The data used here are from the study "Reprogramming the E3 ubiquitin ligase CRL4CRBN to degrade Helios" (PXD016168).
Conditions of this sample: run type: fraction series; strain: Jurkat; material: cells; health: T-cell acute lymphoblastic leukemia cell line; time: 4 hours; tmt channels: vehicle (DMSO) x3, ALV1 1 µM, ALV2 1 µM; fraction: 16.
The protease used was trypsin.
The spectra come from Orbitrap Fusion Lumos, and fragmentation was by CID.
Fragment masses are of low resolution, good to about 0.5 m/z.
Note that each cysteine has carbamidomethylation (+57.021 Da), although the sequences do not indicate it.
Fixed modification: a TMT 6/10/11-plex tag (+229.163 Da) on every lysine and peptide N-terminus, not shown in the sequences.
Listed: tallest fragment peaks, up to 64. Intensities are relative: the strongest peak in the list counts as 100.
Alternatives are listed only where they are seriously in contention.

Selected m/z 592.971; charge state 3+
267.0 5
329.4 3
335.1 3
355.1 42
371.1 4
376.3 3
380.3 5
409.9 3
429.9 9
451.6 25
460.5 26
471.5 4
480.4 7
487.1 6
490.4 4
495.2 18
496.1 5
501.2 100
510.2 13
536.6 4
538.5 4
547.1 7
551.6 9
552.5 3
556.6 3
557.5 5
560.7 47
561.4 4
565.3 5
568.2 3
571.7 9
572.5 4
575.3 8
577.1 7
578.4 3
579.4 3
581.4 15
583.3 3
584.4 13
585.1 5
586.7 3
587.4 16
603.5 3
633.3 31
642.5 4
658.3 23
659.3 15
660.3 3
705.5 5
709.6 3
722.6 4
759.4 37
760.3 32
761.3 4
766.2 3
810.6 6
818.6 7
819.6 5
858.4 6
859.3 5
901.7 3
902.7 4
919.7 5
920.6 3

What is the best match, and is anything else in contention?
- FGTLGLTVTYCCR [99%]

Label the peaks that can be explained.
335.1 y2; 429.9 y6(2+); 451.6 b7-H2O(2+); 460.5 b7(2+); 495.2 y3; 496.1 y3 isotope; 501.2 b8-H2O(2+); 510.2 b8(2+); 551.6 b9-H2O(2+); 560.7 b9(2+); 565.3 y9(2+); 587.4 prec-H2O(3+); 633.3 b10-H2O(2+); 658.3 y4; 705.5 b5; 759.4 y5; 818.6 b6; 858.4 y6; 919.7 b7; 920.6 b7 isotope

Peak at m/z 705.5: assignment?
Ion: b5. m/z: 705.5. Corresponds to the first 5 residues (FGTLG), charge 1+.

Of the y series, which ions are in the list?
y2, y3, y4, y5, y6 and y9.

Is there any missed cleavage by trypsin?
Zero missed sites.